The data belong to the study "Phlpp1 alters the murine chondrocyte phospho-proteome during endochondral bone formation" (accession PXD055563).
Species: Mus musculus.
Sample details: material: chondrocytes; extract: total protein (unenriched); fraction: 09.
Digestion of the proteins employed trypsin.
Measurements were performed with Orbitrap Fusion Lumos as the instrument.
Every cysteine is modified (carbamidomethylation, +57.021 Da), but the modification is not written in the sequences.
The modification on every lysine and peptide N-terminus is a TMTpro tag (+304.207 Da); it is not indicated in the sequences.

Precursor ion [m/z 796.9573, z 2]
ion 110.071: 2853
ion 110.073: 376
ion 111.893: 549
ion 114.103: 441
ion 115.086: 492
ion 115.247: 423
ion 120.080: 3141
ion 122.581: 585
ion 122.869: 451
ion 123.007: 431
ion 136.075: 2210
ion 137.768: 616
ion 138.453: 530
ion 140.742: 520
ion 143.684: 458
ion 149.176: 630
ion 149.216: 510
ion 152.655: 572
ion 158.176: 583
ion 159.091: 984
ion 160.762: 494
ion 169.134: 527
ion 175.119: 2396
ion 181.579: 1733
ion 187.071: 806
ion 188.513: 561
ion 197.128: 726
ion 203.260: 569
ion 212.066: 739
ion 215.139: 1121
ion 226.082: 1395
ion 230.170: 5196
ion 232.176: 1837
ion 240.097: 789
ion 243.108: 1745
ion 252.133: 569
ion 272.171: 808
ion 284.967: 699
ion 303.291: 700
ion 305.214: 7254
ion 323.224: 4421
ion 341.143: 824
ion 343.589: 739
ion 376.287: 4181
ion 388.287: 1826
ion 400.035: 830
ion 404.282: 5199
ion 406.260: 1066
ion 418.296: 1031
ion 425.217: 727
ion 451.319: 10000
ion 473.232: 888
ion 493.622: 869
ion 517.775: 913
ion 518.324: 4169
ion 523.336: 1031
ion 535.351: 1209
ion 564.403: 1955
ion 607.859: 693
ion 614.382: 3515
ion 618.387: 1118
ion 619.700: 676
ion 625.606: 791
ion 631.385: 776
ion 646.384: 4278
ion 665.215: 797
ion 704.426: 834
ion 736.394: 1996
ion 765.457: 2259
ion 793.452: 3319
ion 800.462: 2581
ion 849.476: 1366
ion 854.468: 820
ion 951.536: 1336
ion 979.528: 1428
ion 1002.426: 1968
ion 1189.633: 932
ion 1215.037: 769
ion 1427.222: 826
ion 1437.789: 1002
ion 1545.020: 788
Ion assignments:
451.319: y(1)
614.382: y(2)
800.462: y(3)
1189.633: y(6)
404.282: b(1)
518.324: b(2)
646.384: b(3)
793.452: b(4)
979.528: b(5)
376.287: a(1)
618.387: a(3)
765.457: a(4)
951.536: a(5)
120.080: Imm-F
136.075: Imm-Y
159.091: Imm-W
305.214: intact tag
Top candidate: VNQFWYK, near certain
Molecular formula: C65[13C]14H115N13[15N]4O17; Calculated monoisotopic mass: 1591.9008 Da; Intensity explained: 46%; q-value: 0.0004; From protein: Crooked neck-like protein 1 (Crnkl1, P63154); Protein positions: 148-154; Organism: Mus musculus; Observed mass: 1591.900 Da